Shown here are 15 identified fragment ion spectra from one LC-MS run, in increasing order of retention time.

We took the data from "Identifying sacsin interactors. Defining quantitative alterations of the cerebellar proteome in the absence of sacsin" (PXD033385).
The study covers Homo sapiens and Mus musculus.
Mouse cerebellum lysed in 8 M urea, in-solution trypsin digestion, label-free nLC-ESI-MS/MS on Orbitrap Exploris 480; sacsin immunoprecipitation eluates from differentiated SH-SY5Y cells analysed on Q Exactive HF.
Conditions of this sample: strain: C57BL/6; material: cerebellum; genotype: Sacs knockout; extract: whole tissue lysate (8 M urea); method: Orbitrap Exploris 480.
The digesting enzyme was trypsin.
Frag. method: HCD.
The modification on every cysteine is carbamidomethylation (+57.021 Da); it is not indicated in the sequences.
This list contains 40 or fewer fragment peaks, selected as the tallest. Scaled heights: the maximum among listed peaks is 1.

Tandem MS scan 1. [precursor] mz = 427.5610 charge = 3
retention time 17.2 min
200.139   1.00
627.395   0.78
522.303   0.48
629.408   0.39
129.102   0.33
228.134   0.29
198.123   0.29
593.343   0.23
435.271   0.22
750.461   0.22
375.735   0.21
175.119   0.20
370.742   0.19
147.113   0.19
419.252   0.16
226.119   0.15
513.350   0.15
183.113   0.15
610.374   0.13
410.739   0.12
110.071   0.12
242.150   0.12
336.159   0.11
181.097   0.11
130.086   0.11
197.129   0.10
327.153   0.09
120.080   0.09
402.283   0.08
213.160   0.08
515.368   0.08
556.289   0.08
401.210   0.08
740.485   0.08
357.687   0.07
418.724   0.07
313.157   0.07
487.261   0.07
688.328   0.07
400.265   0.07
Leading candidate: RKSDSNASFLR
Probability correct: 0.99
Modifications: none
Cleavages seen: 5 of 10
Measured neutral mass: 1279.661 Da
What each peak is: immonium F = 120.080, y1 = 175.119, b6-NH3^2 = 336.159, y3 = 435.271, b4 = 487.261, y4 = 522.303, b5-H2O = 556.289, y5 = 593.343, b6 = 688.328

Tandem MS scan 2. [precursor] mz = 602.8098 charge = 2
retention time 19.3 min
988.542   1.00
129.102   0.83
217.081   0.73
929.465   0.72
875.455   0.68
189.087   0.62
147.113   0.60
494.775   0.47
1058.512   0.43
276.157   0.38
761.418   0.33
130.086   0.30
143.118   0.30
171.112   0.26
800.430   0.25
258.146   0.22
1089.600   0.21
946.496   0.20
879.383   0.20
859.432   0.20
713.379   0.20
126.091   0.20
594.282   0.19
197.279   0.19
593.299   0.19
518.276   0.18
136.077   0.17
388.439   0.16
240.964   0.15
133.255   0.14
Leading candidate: SELNSRLEEK
Probability correct: 0.99
Modifications: none
Cleavages seen: 7 of 9
Measured neutral mass: 1203.605 Da
What each peak is: y1-H2O = 129.102, y1-NH3 = 130.086, y1 = 147.113, a2 = 189.087, b2 = 217.081, y2-H2O = 258.146, y2 = 276.157, y8^2 = 494.775, y4 = 518.276, y6 = 761.418, b7 = 800.430, y7 = 875.455, b8 = 929.465, y8 = 988.542, b9 = 1058.512

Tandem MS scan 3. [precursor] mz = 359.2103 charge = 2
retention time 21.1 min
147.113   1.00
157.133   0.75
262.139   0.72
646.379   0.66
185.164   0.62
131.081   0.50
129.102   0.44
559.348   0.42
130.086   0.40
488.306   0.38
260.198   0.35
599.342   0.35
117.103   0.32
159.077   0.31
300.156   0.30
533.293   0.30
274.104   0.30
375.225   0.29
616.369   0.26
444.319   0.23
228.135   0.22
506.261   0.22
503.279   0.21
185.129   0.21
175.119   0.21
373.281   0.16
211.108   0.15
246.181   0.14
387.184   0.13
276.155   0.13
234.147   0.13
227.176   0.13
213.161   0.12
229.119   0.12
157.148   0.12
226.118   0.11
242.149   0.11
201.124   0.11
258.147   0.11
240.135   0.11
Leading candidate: ASDALLK
Probability correct: 0.95
Modifications: none
Cleavages seen: 6 of 6
Measured neutral mass: 716.406 Da
What each peak is: y1-H2O = 129.102, y1-NH3 = 130.086, a2 = 131.081, y1 = 147.113, b2 = 159.077, y2 = 260.198, b3 = 274.104, int DAL = 300.156, y3 = 373.281, y4 = 444.319, y5 = 559.348, y6 = 646.379

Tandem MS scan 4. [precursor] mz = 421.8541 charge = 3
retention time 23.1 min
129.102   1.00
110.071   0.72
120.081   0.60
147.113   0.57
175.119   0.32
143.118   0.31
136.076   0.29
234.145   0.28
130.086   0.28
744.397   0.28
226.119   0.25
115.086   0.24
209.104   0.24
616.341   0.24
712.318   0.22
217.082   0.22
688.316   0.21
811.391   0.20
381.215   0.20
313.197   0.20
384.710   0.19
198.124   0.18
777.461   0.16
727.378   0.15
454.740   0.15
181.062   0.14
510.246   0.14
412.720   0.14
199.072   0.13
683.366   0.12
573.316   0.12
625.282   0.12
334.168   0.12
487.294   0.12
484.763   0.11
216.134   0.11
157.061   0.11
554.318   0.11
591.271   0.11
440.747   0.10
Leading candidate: DEAHVSDEFSK
Probability correct: 0.99
Modifications: none
Cleavages seen: 7 of 10
Measured neutral mass: 1262.540 Da
What each peak is: immonium H = 110.071, immonium F = 120.081, y1-H2O = 129.102, y1-NH3 = 130.086, y1 = 147.113, y2-H2O = 216.134, a2 = 217.082, y2 = 234.145, y3 = 381.215, y4 = 510.246, y5 = 625.282, y6 = 712.318, y7 = 811.391

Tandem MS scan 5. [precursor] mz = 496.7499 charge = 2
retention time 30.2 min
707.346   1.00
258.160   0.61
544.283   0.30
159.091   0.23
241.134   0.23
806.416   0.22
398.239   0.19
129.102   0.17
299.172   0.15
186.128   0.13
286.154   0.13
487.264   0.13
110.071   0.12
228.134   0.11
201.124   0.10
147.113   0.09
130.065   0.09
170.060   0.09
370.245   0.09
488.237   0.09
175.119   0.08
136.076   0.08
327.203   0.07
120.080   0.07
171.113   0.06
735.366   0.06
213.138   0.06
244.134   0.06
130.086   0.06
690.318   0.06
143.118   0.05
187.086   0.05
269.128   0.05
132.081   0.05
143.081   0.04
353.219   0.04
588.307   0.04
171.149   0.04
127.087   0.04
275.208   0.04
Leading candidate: WVYGPGGTR
Probability correct: 0.99
Modifications: none
Cleavages seen: 5 of 8
Measured neutral mass: 991.485 Da
What each peak is: immonium Y = 136.076, immonium W = 159.091, y1 = 175.119, y5^2 = 244.134, a2 = 258.160, b2 = 286.154, y5 = 487.264, prec-NH3^2 = 488.237, y6 = 544.283, y7-NH3 = 690.318, y7 = 707.346, y8 = 806.416

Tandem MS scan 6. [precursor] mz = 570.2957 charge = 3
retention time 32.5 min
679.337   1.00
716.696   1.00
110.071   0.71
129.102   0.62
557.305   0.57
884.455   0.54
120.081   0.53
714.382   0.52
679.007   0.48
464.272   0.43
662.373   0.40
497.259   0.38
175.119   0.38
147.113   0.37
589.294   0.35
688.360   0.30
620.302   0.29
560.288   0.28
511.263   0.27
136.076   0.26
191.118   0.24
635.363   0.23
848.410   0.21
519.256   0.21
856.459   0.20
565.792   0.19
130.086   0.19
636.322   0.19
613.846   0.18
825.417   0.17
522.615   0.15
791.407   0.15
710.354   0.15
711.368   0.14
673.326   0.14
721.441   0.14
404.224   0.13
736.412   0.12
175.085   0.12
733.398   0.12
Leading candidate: GGAADRSGLVHVGDELR
Probability correct: 0.90
Modifications: none
Cleavages seen: 4 of 16
Measured neutral mass: 1707.865 Da
What each peak is: immonium H = 110.071, y1 = 175.119, b11^2 = 511.263, y5 = 589.294, y6 = 688.360, y7 = 825.417, a10 = 856.459, b10 = 884.455

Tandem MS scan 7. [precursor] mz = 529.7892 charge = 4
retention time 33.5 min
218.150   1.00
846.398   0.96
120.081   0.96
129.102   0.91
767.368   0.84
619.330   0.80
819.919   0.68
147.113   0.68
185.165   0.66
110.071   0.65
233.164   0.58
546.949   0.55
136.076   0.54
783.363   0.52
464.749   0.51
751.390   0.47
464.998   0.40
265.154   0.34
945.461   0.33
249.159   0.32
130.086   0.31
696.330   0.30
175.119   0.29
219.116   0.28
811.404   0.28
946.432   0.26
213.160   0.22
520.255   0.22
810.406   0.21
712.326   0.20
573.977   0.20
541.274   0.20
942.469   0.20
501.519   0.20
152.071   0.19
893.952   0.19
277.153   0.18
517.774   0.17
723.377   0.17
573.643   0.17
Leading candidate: LFHVRPVTQTDVYRADAK
Probability correct: 0.90
Modifications: none
Cleavages seen: 6 of 17
Measured neutral mass: 2115.128 Da
What each peak is: immonium H = 110.071, immonium F = 120.081, y1-H2O = 129.102, y1-NH3 = 130.086, immonium Y = 136.076, y1 = 147.113, y2 = 218.150, a2 = 233.164, y16^4 = 464.749, y16^4 13C = 464.998, y17^4 = 501.519, y15^3 = 573.643, y15^3 13C = 573.977, y16^3 = 619.330, y6 = 723.377

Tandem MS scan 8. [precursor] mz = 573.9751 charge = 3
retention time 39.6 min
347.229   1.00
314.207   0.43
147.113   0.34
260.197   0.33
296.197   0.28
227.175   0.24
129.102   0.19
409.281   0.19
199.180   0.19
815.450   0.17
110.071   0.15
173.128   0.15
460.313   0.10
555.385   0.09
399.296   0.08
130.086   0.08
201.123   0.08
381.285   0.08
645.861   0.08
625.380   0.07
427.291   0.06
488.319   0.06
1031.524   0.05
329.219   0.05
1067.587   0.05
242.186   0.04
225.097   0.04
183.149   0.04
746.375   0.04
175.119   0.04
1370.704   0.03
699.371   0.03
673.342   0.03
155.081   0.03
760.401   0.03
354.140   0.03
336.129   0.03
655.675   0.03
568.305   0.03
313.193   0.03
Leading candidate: SLDTHVTNNLHSIIR
Probability correct: 0.90
Modifications: none
Cleavages seen: 5 of 14
Measured neutral mass: 1718.903 Da
What each peak is: immonium H = 110.071, a2 = 173.128, y1 = 175.119, b2 = 201.123, y5^2 = 313.193, y4 = 488.319, prec-NH3^3 = 568.305, y5 = 625.380, y13^2 = 760.401, y9 = 1067.587

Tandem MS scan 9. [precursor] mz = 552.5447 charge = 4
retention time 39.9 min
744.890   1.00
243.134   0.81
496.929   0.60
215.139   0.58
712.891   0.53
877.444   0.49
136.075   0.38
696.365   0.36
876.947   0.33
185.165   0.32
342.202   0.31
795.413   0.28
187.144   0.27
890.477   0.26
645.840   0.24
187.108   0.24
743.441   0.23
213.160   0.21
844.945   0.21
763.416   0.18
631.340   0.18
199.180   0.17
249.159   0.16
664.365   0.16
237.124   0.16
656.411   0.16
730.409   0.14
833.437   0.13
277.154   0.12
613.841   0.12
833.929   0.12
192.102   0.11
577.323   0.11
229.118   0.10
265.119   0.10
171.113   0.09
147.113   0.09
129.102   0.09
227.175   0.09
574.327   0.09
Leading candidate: IEVLYTPTAM(ox)IRPEPAHPR
Probability correct: 0.90
Modifications: oxidation on M10
Cleavages seen: 8 of 18
Measured neutral mass: 2206.150 Da
What each peak is: immonium Y = 136.075, int VL-CO = 185.165, int VL = 213.160, a2 = 215.139, int EV = 229.118, int YT-CO = 237.124, b2 = 243.134, int LY-CO = 249.159, int YT = 265.119, int LY = 277.154, b3 = 342.202, y13^3 = 496.929, y5 = 577.323, y11-CH4SO^2 = 613.841, y11^2 = 645.840, y12-CH4SO^2 = 664.365, y12^2 = 696.365, y13-CH4SO^2 = 712.891, y13^2 = 744.890, y14-CH4SO^2 = 763.416, y14^2 = 795.413, y15-CH4SO^2 = 844.945, y15^2 = 876.947, y15^2 13C = 877.444

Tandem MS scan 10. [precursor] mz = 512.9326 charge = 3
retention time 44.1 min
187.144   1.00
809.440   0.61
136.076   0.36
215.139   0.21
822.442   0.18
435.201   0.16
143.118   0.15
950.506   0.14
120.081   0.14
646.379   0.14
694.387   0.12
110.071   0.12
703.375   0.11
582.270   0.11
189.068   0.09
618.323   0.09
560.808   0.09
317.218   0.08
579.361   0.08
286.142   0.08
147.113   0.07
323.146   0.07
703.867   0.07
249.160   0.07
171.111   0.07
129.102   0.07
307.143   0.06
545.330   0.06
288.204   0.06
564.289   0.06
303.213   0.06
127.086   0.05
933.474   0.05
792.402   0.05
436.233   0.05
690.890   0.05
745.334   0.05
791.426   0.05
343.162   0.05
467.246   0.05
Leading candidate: MGLDGLQQDYIRK
Probability correct: 0.99
Modifications: none
Cleavages seen: 10 of 12
Measured neutral mass: 1535.776 Da
What each peak is: y1-H2O = 129.102, immonium Y = 136.076, y1 = 147.113, b2 = 189.068, int GLD = 286.142, y2 = 303.213, int GLDG = 343.162, y7-NH3^2 = 467.246, y9^2 = 560.808, y4 = 579.361, y10^2 = 618.323, y5 = 694.387, y12^2 = 703.375, y6 = 822.442, y7-NH3 = 933.474, y7 = 950.506
Likely also present: GHQLQLDYFGACK [z=3] - y2 = 307.143, b3 = 323.146, y4 = 435.201, b5 = 564.289, y5 = 582.270, y6 = 745.334, b7 = 792.402

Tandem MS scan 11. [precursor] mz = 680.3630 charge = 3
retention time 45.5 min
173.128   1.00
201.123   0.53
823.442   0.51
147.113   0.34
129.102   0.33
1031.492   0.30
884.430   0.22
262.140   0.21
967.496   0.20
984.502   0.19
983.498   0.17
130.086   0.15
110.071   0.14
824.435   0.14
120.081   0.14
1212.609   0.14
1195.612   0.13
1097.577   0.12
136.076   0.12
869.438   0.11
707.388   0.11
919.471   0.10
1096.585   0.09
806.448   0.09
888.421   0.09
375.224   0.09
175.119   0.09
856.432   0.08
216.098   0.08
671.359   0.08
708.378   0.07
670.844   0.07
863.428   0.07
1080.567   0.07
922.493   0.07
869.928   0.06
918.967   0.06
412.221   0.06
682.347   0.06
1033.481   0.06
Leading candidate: SLISQTTIDSAVPQHNSLK
Probability correct: 0.90
Modifications: none
Cleavages seen: 7 of 18
Measured neutral mass: 2038.067 Da
What each peak is: immonium H = 110.071, y1-H2O = 129.102, y1-NH3 = 130.086, y1 = 147.113, a2 = 173.128, b2 = 201.123, int SQ = 216.098, y7^2 = 412.221, y6-H2O = 708.378, y7 = 823.442, y16^2 = 863.428, y8 = 922.493, y10 = 1080.567, y11 = 1195.612

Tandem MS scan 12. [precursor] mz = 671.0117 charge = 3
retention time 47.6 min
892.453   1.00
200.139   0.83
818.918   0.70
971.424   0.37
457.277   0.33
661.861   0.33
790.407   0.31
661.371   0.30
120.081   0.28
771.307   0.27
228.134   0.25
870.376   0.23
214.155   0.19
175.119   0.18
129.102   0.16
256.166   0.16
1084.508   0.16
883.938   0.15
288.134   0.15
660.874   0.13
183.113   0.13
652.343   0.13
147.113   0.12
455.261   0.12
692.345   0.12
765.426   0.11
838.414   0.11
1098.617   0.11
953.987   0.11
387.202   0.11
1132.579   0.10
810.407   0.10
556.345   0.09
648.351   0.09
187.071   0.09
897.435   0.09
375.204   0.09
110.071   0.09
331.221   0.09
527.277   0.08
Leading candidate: NLFGPVNHEELTRDLEK
Probability correct: 0.90
Modifications: none
Cleavages seen: 6 of 16
Measured neutral mass: 2010.013 Da
What each peak is: immonium H = 110.071, immonium F = 120.081, y1-H2O = 129.102, y1 = 147.113, a2 = 200.139, b2 = 228.134, b3 = 375.204, y11^2 = 692.345, y13^2 = 790.407, y14-NH3^2 = 810.407, y14^2 = 818.918, y15-NH3^2 = 883.938, y15^2 = 892.453, y9 = 1132.579
Likely also present: VGVLTVSDSCFR [z=2] - y1 = 175.119, b3 = 256.166, y6 = 771.307, y7 = 870.376, y8 = 971.424, y9 = 1084.508

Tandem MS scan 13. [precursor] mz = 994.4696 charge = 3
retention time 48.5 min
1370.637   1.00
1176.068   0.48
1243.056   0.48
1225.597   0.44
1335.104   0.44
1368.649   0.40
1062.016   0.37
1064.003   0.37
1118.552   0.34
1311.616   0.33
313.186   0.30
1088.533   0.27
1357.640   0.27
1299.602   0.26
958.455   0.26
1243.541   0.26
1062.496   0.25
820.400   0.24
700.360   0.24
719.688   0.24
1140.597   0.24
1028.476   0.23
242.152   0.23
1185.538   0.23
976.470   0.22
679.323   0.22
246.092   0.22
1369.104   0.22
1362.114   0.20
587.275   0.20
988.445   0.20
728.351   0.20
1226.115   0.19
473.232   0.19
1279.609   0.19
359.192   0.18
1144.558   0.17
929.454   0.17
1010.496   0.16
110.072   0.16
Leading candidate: MNNGDVDLTNDRYSM(ox)VGGNLVINNPDK
Probability correct: 0.90
Modifications: oxidation on M15
Cleavages seen: 11 of 26
Measured neutral mass: 2980.387 Da
What each peak is: b2 = 246.092, y3 = 359.192, y4 = 473.232, y5 = 587.275, y6 = 700.360, prec-H2O^3 = 988.445, y19^2 = 1062.016, y20^2 = 1118.552, y11 = 1140.597, y21^2 = 1176.068, y22^2 = 1225.597, y24^2 = 1311.616, y25^2 = 1368.649

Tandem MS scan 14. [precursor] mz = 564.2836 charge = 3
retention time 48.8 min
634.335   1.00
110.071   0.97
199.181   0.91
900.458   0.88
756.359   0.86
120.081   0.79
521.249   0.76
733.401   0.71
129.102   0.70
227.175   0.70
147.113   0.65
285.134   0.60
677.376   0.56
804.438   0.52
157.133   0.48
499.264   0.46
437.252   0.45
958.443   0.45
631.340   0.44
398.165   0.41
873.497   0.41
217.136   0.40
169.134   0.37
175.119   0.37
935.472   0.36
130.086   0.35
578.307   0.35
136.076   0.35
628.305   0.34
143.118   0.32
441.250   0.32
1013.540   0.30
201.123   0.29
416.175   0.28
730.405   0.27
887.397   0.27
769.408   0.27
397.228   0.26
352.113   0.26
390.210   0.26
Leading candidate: RDVQEQMAVLMQSR
Probability correct: 0.99
Modifications: none
Cleavages seen: 9 of 13
Measured neutral mass: 1689.829 Da
What each peak is: y1 = 175.119, y3 = 390.210, b4 = 499.264, y4 = 521.249, b5 = 628.305, y5 = 634.335, y6 = 733.401, b6 = 756.359, y7 = 804.438, b7 = 887.397, y8 = 935.472, b8 = 958.443

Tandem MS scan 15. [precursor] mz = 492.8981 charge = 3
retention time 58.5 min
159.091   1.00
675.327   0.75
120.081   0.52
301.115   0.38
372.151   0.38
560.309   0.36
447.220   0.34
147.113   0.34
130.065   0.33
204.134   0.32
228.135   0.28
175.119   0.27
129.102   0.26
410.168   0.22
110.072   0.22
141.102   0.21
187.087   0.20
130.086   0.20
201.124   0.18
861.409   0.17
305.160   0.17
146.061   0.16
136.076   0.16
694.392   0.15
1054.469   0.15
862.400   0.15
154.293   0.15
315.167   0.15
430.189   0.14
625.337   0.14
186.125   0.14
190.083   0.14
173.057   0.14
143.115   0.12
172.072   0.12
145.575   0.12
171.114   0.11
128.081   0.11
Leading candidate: DGQAMLWDLNEGK
Probability correct: 0.99
Modifications: none
Cleavages seen: 9 of 12
Measured neutral mass: 1475.672 Da
What each peak is: y1-H2O = 129.102, y1-NH3 = 130.086, y1 = 147.113, immonium W = 159.091, b2 = 173.057, y2-H2O = 186.125, y2 = 204.134, int LN = 228.135, b3 = 301.115, y3-H2O = 315.167, b4 = 372.151, y4-NH3 = 430.189, y4 = 447.220, y5 = 560.309, y6 = 675.327, y7 = 861.409